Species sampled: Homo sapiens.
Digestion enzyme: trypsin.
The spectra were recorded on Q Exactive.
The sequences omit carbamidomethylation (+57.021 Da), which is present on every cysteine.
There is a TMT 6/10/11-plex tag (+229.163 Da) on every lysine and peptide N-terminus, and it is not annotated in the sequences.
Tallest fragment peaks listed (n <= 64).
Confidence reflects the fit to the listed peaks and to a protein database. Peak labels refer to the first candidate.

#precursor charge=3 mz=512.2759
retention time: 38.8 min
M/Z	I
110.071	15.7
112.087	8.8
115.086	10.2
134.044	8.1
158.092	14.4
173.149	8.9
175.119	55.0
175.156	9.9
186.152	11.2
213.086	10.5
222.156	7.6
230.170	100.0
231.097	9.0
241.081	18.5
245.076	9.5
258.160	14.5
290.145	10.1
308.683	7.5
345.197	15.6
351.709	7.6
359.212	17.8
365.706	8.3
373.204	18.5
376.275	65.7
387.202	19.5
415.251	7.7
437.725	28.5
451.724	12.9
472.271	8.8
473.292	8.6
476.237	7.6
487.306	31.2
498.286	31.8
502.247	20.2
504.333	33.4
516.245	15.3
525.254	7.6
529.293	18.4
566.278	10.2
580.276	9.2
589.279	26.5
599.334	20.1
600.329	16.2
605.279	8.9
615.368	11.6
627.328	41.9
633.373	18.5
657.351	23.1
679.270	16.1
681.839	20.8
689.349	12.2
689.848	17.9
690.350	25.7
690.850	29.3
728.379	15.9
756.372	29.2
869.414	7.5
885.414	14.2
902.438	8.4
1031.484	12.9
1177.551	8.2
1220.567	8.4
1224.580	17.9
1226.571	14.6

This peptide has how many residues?
The peptide is 8 residues long.

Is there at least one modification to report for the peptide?
Nope.

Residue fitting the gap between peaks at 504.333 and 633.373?
The difference is 129.040, which corresponds to glutamate (E), residue mass 129.043.

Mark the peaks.
376.275 (y1 +K), 504.333 (y2 +Q), 633.373 (y3 +E), 359.212 (b1 +E), 258.160 (b2++ +R), 387.202 (b4++ +EE), 902.438 (b5 +E), 451.724 (b5++), 1031.484 (b6 +E), 516.245 (b6++), 580.276 (b7++ +Q), 487.306 (y2-NH3), 615.368 (y3-H2O), 437.725 (y5-NH3++), 498.286 (b2-NH3), 627.328 (b3-NH3), 756.372 (b4-NH3), 885.414 (b5-NH3), 112.087 (Imm-R-NH3), 230.170 (cleaved tag)

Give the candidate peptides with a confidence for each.
EREEEEQK
Reliability: 99%